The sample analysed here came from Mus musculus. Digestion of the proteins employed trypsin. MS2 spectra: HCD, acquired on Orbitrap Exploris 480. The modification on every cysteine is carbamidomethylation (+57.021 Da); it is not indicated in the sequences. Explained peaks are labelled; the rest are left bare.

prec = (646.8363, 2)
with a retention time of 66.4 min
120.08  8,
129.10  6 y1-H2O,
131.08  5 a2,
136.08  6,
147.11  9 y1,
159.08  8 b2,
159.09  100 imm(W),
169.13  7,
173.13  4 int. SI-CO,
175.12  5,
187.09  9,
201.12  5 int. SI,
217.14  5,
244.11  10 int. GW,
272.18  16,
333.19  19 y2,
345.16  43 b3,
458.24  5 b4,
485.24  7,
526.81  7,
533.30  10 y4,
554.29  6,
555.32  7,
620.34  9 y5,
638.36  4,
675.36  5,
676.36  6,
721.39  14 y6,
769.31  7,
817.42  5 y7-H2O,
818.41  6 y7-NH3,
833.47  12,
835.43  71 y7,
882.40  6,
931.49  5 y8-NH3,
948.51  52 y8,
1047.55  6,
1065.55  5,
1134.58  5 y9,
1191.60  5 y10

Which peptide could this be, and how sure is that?
TGWINTSSIWK (prob. 99%)

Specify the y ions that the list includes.
y1, y2, y4, y5, y6, y7, y8, y9 and y10.